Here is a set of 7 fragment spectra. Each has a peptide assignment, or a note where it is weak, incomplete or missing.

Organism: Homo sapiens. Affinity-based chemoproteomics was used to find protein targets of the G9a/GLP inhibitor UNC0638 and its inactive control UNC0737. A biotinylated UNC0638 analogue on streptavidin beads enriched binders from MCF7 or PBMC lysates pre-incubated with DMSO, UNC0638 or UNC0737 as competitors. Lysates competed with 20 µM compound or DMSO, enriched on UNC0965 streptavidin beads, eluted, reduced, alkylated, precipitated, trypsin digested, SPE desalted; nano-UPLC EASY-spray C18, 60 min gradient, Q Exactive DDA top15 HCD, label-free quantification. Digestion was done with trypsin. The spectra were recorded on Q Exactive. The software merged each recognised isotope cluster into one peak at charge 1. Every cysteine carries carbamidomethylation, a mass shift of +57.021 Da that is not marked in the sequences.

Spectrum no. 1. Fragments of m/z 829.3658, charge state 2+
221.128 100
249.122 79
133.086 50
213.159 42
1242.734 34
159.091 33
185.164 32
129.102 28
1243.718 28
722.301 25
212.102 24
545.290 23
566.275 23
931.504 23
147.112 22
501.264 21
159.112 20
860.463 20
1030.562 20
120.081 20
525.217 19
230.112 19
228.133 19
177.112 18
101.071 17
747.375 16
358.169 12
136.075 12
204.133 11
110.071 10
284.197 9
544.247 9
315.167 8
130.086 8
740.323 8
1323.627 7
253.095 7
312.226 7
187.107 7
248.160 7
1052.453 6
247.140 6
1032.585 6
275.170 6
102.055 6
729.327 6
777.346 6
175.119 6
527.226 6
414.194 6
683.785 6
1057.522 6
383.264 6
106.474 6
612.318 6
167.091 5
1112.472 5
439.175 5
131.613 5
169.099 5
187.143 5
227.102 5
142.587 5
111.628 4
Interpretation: not identified

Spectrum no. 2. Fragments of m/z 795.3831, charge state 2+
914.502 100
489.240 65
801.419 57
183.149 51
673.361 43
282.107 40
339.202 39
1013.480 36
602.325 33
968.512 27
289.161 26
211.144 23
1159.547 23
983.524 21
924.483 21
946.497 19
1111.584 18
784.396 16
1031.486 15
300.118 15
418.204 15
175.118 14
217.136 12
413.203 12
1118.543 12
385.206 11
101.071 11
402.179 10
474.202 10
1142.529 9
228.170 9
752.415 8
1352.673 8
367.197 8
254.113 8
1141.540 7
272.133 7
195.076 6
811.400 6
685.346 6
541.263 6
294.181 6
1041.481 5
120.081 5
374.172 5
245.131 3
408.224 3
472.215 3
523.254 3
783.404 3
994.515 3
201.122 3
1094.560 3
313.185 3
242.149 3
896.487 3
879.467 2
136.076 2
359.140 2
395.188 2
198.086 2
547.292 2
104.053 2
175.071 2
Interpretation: not identified

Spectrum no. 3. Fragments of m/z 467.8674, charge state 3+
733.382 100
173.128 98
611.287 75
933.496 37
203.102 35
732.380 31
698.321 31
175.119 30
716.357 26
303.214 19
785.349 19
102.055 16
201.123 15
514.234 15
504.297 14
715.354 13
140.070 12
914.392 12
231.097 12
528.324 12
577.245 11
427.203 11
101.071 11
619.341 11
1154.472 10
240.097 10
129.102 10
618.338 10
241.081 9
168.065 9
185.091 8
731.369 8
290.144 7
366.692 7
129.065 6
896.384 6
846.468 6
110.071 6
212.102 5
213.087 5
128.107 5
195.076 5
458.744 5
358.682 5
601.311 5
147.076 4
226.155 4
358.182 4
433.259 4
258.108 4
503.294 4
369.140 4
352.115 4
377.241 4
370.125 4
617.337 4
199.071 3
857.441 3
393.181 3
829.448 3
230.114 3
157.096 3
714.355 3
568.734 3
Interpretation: no reliable match

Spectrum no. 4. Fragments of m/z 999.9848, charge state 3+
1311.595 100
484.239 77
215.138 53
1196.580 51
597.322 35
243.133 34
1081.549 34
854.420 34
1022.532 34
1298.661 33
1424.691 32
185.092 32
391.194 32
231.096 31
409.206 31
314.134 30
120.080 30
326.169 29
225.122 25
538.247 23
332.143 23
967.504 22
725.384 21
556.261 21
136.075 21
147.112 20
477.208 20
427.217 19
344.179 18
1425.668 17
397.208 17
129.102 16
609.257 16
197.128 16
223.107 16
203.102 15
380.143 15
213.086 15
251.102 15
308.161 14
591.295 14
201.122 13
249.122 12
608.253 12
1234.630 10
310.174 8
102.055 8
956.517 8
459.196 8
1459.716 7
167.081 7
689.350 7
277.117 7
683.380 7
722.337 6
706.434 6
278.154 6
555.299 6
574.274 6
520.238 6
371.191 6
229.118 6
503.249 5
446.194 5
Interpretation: none found

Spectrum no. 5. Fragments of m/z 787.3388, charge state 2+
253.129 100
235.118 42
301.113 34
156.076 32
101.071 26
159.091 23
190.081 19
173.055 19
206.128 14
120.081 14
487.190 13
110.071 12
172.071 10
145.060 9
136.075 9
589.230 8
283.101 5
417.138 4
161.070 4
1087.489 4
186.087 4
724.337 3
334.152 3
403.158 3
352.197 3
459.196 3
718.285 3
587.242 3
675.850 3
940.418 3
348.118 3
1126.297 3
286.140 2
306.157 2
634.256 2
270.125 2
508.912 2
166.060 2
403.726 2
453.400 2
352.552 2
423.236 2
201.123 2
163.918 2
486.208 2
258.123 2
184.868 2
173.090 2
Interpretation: none found

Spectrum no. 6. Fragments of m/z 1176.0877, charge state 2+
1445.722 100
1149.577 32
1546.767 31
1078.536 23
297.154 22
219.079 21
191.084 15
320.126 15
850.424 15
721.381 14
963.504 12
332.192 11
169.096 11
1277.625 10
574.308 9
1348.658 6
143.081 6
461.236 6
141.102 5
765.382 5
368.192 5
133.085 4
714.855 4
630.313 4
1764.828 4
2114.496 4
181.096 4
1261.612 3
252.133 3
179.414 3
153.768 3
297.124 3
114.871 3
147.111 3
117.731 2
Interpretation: no peptide assigned

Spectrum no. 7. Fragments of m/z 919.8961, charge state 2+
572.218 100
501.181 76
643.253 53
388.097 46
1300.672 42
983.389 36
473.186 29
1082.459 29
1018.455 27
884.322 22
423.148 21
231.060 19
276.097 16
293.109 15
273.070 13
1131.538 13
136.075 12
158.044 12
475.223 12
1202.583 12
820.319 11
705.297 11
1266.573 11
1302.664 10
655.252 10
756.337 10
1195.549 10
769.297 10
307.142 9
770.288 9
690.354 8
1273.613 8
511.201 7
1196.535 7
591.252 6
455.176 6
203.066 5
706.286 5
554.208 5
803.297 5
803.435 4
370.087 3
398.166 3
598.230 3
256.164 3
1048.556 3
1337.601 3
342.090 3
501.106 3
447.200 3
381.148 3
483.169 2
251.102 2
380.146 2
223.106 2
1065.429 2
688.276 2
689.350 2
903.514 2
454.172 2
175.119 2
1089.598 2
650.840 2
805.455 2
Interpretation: no reliable match